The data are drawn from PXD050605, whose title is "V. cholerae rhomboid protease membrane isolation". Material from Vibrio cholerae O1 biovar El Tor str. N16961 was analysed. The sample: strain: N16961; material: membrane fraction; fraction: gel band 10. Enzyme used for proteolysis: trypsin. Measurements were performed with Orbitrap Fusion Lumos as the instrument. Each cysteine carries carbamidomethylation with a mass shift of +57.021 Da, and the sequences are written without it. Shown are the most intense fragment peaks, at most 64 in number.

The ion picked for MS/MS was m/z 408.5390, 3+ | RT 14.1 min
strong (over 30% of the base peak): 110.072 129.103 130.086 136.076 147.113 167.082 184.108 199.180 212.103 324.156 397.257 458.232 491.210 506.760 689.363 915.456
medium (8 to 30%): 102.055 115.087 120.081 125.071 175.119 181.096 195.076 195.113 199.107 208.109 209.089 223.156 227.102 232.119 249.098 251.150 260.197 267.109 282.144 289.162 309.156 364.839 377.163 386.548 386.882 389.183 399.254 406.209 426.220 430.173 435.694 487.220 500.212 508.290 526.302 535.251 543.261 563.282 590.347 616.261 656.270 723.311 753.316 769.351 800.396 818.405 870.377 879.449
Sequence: PNPPEYEHLK (secure)
Calculated mass: 1222.5982 Da; Error: -2.5 ppm; Matched intensity: 70%; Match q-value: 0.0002; Taxon: Vibrio cholerae; Precursor neutral mass: 1222.595 Da; Order not shown by the fragments: P1-N2
Peaks accounted for:
147.113: y1
260.197: y2
397.257: y3
526.302: y4
689.363: y5
818.405: y6
915.456: y7
458.232: y7(2+)
506.760: y8(2+)
212.103: b2
309.156: b3
406.209: b4
535.251: b5
129.103: y1-H2O
130.086: y1-NH3
508.290: y4-H2O
800.396: y6-H2O
195.076: b2-NH3
389.183: b4-NH3
184.108: a2
195.113: int. PP
199.107: int. PE-CO
223.156: int. HL-CO
227.102: int. PE
249.098: int. EH-H2O
251.150: int. HL
267.109: int. EH
324.156: int. PPE
430.173: int. YEH
487.220: int. PPEY
543.261: int. YEHL
616.261: int. PPEYE
656.270: int. PEYEH
753.316: int. PPEYEH
769.351: int. PEYEHL
102.055: immonium E
110.072: immonium H
136.076: immonium Y